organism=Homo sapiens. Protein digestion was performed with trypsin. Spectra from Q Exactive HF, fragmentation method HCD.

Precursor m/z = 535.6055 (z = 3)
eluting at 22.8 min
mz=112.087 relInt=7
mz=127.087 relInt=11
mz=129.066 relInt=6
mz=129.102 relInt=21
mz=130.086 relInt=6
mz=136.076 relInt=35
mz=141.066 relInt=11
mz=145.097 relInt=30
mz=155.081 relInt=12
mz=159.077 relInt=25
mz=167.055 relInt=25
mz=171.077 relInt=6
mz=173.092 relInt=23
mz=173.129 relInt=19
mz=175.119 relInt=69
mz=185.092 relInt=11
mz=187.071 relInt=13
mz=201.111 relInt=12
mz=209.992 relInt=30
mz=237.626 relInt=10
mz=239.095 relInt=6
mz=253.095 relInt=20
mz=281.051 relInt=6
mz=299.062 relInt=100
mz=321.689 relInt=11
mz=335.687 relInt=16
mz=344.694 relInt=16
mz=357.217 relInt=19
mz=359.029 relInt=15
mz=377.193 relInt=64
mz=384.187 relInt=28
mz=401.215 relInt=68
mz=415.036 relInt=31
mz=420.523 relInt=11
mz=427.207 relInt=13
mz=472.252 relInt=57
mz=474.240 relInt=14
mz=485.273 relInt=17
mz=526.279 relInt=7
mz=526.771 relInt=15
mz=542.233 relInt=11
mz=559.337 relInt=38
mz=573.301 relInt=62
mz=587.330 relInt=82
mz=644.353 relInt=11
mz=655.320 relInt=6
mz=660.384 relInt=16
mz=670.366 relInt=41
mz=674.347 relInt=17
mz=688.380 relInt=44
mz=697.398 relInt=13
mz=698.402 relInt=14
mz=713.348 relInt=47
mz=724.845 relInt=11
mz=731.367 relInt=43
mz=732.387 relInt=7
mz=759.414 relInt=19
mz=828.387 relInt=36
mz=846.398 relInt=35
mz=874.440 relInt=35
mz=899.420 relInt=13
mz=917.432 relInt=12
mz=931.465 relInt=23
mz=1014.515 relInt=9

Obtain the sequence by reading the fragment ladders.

Since the precursor at m/z 535.6055 has charge 3+, its neutral mass is 1603.795 Da.

Start at 19.018 (water plus a proton) and follow the y series from the C-terminus:
y1 175.119: +156.101 = R
y3 401.215: +226.096 = a gap that could be E + P
y4 472.252: +71.037 = A
y5 573.301: +101.049 = T
y6 674.347: +101.046 = T
y7 731.367: +57.020 = G
y8 846.398: +115.031 = D
y9 917.432: +71.034 = A
End of the y ladder to MH+: 687.37 = an unread stretch

b series | from N-terminus | start H+ (1.007):
b ion 377.193: +376.186 = an unread stretch
b ion 474.240: +97.047 = P
b ion 587.330: +113.090 = L/I
b ion 688.380: +101.050 = T
b ion 759.414: +71.034 = A
b ion 874.440: +115.026 = D
b ion 931.465: +57.025 = G

So far the sequence reads <376.186>PLTADGTTA<226.096>R, with masses in place of the unread parts. I and L are not distinguished.

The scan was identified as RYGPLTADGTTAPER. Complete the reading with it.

The gap of 376.186 is RYG, calculated 376.186.
The gap of 226.096 is PE, calculated 226.095.
The peptide's calculated mass is 1603.795 Da.

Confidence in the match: 0.99
Annotated peaks:
175.119	y_1 +R
401.215	y_3 +PE
201.111	y_3++
472.252	y_4 +A
573.301	y_5 +T
674.347	y_6 +T
731.367	y_7 +G
846.398	y_8 +D
917.432	y_9 +A
724.845	y_14++
377.193	b_3 +RYG
474.240	b_4 +P
237.626	b_4++
587.330	b_5 +L
688.380	b_6 +T
344.694	b_6++
759.414	b_7 +A
874.440	b_8 +D
931.465	b_9 +G
384.187	y_3-NH3
828.387	y_8-H2O
899.420	y_9-H2O
670.366	b_6-H2O
335.687	b_6-H2O++
559.337	a_5
660.384	a_6
127.087	GP-CO internal
141.066	GT-H2O internal
145.097	TA-CO internal
155.081	GP internal
159.077	GT internal
173.092	TA internal
187.071	AD internal
112.087	Imm-R-NH3
136.076	Imm-Y